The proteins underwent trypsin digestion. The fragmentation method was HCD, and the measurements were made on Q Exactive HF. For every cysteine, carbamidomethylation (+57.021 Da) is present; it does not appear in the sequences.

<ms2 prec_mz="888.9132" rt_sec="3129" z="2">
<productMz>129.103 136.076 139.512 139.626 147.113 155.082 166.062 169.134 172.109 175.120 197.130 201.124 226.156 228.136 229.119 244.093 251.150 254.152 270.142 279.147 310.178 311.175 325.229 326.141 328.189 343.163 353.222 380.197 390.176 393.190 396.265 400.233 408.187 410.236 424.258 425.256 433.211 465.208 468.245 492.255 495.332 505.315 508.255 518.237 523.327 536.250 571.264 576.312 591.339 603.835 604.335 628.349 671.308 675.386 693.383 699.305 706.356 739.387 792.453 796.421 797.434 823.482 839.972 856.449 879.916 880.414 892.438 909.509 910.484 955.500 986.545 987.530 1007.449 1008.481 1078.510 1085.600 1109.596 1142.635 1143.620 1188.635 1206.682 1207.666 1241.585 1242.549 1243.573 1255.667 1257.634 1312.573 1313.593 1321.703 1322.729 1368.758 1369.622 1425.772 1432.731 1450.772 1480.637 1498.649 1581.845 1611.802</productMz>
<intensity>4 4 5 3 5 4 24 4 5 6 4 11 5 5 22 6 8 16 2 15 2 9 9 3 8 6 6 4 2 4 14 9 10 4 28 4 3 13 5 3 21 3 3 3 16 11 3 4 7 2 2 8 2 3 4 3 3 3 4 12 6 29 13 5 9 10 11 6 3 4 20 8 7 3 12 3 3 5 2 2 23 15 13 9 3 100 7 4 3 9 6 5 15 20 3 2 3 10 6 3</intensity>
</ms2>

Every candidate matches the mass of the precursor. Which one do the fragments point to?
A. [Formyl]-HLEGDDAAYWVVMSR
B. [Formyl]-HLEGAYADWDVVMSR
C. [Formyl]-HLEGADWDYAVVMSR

The answer is B. The b and y ions that match come to 11 for A, 18 for B and 13 for C.

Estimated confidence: strong
Fragment assignments: 175.120 (y1); 393.190 (y3); 492.255 (y4); 591.339 (y5); 706.356 (y6); 892.438 (y7); 1007.449 (y8); 1078.510 (y9); 1241.585 (y10); 1312.573 (y11); 1369.622 (y12); 1498.649 (y13); 166.062 (b1); 279.147 (b2); 408.187 (b3); 465.208 (b4); 536.250 (b5); 699.305 (b6); 1480.637 (y13-H2O); 390.176 (b3-H2O); 518.237 (b5-H2O); 251.150 (a2); 380.197 (a3); 508.255 (a5); 879.916 (p-H2O++); 136.076 (immonium Y); 880.414 (p-H2O++ isotope)